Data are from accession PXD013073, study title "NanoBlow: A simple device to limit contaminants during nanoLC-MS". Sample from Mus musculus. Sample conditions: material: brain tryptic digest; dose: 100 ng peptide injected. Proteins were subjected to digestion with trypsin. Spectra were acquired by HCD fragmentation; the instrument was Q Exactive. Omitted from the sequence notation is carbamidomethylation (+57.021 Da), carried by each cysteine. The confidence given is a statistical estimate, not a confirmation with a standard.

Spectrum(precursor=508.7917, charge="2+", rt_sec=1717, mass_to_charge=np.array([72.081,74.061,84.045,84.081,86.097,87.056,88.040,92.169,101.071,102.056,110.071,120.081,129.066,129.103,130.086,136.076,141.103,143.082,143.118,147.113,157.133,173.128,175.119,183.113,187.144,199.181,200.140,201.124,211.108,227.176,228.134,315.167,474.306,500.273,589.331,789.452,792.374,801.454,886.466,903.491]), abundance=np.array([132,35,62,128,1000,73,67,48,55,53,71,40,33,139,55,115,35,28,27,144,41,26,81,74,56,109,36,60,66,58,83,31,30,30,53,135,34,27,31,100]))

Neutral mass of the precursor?
Result 1015.569 Da; calc: (m/z − 1.00728) × 2.

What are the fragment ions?
147.113,y1
589.331,y5
789.452,y7
903.491,y8
228.134,b2
315.167,b3
129.103,y1-H2O
130.086,y1-NH3
886.466,y8-NH3
211.108,b2-NH3
200.140,a2
500.273,precursor-NH3²⁺
173.128,internal-SL-CO
183.113,internal-SL-H2O
201.124,internal-SL
84.045,imm(Q-NH3)
84.081,imm(K-NH3)
86.097,imm(L/I)
87.056,imm(N)
101.071,imm(Q)

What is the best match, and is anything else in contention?
INSLNQSIK [0.99]

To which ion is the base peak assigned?
m/z 86.097 is assigned as imm(L/I), that is, the immonium ion of leucine or isoleucine.

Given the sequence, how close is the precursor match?
Calculated m/z 508.7904 implies an error of +2.6 ppm.